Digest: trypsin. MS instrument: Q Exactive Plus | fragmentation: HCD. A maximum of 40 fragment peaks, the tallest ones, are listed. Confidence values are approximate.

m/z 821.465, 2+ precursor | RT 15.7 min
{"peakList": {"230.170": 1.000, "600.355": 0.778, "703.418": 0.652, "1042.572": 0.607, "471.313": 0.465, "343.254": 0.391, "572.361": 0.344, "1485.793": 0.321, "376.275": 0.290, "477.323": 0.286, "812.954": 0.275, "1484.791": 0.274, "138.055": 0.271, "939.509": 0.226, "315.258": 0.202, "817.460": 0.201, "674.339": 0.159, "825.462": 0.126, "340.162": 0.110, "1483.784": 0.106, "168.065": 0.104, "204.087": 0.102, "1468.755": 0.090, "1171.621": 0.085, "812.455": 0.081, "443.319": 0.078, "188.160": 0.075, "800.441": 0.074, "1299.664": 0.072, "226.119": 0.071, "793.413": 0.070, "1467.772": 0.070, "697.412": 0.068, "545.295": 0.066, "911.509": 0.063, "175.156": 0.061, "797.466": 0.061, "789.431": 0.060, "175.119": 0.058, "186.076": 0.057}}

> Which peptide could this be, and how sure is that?
[TMT6plex]-LQEPQNPETK[TMT6plex] - very strong

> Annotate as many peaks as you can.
[(226.12, "PQ internal"), (230.17, "whole tag"), (315.26, "a1"), (340.16, "PQN internal"), (343.25, "b1"), (376.28, "y1"), (443.32, "a2"), (471.31, "b2"), (477.32, "y2"), (572.36, "a3"), (600.36, "b3"), (697.41, "b4"), (703.42, "y4"), (797.47, "a5"), (800.44, "y5-NH3"), (812.46, "precursor-H2O^2"), (812.95, "precursor-NH3^2"), (817.46, "y5"), (825.46, "b5"), (911.51, "a6"), (939.51, "b6"), (1042.57, "y7"), (1171.62, "y8"), (1299.66, "y9")]